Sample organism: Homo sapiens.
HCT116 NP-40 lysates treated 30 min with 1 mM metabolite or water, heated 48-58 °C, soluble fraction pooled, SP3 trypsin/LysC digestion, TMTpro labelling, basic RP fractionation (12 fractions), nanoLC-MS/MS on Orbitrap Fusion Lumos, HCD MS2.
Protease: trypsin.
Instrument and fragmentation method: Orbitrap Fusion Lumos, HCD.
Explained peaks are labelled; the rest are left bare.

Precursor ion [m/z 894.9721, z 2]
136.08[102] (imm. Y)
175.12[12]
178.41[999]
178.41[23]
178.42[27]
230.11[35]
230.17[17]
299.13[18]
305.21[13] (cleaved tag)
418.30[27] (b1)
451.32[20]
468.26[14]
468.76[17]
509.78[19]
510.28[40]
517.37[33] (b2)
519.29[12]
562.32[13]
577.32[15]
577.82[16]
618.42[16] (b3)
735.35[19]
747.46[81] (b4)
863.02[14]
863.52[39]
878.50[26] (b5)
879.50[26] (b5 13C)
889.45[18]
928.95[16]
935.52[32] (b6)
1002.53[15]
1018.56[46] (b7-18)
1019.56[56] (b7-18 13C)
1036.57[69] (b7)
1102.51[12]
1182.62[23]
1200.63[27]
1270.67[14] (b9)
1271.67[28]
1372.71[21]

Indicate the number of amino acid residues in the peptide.
Residues: 14.

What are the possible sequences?
[+304.2071]-LVTEMGTYATQSAL
Confidence: high, 99%

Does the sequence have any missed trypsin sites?
Count: 0.

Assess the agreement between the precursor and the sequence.
The deviation from the calculated m/z of 894.9723 is -0.2 ppm.

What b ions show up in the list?
b1, b2, b3, b4, b5, b6, b7 and b9.

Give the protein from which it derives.
Coatomer subunit beta (COPB1, P53618), residues 514 to 527.